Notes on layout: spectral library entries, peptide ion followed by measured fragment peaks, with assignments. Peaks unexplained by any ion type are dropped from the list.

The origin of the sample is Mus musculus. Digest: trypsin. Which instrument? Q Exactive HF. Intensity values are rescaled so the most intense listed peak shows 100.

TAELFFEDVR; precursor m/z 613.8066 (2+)
274.1873, 100.00 <y2>
120.0810, 64.75 <Imm-F>
145.0971, 57.91 <a2>
173.0920, 55.57 <b2>
812.3937, 54.79 <y6>
175.1188, 36.50 <y1>
665.3242, 32.62 <y5>
925.4847, 31.52 <y7>
215.1392, 31.27 <int EL-CO>
302.1352, 28.42 <b3>
1054.5231, 19.75 <y8>
284.1236, 14.48 <b3-H2O>
243.1339, 12.62 <int EL>
518.2567, 10.79 <y4>
201.0870, 10.10 <int AE>
389.2151, 9.72 <y3>
Confidence: almost certain

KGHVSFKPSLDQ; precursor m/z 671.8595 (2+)
559.2701, 100.00 <y5>
110.0716, 96.34 <Imm-H>
413.2037, 61.18 <int PSLD>
147.0766, 52.73 <y1>
422.2513, 43.36 <b4>
262.1029, 36.57 <y2>
280.1645, 32.86 <int PSL-H2O>
294.1558, 32.15 <int GHV>
323.1821, 30.98 <b3>
130.0498, 26.46 <y1-NH3>
305.1695, 23.78 <b3-H2O>
394.2557, 23.21 <a4>
298.1771, 22.69 <int PSL>
656.3515, 22.35 <b6>
784.4465, 20.84 <b7>
921.4694, 17.71 <y8>
598.8239, 17.50 <b11++>
1020.5397, 17.49 <y9>
426.2679, 13.26 <int KPSL>
Confidence: almost certain

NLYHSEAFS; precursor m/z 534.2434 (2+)
120.0810, 100.00 <Imm-F>
136.0758, 49.19 <Imm-Y>
200.1396, 24.87 <a2>
110.0716, 16.17 <Imm-H>
301.1300, 12.78 <int YH>
744.3337, 10.35 <b6>
425.1792, 10.00 <int HSEA>
726.3174, 9.43 <b6-H2O>
228.1338, 9.11 <b2>
815.3688, 8.72 <b7>
528.2547, 8.09 <b4>
225.0987, 7.70 <int HS>
253.1172, 7.56 <y2>
797.3623, 6.57 <b7-H2O>
391.1967, 4.83 <b3>
370.1506, 3.32 <int YHS-H2O>
388.1594, 3.17 <int YHS>
Confidence: almost certain

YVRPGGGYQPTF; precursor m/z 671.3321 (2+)
950.4839, 100.00 <a9>
822.4257, 57.13 <a8>
978.4794, 53.71 <b9>
136.0757, 41.41 <Imm-Y>
267.1335, 33.08 <y2>
364.1869, 30.83 <y3>
687.3571, 24.45 <b7>
850.4212, 24.07 <b8>
120.0810, 23.16 <Imm-F>
419.2402, 22.57 <b3>
235.1439, 12.08 <a2>
166.0865, 9.52 <y1>
Confidence: almost certain

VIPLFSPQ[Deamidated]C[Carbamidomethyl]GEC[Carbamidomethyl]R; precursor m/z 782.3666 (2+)
907.3410, 100.00 <y7>
211.1443, 95.97 <int IP>
183.1494, 90.77 <int IP-CO>
1141.4441, 82.29 <y9>
994.3708, 58.34 <y8>
185.1648, 28.40 <a2>
358.2122, 27.16 <int PLF>
1351.5688, 22.21 <y11>
175.1192, 19.13 <y1>
335.1500, 18.31 <y2>
120.0809, 17.67 <Imm-F>
1254.5244, 15.07 <y10>
445.2476, 8.34 <int PLFS>
235.1076, 7.60 <int FS>
1123.4299, 7.54 <y9-H2O>
681.2463, 7.43 <y5>
521.2141, 6.17 <y4>
207.1129, 4.79 <int FS-CO>
810.2869, 4.11 <y6>
890.3085, 4.02 <y7-NH3>
185.0917, 3.84 <int SP>
347.1013, 3.83 <int Q[Deamidated]C[Carbamidomethyl]G>
310.2129, 3.50 <b3>
497.6894, 3.00 <y8++>
Confidence: almost certain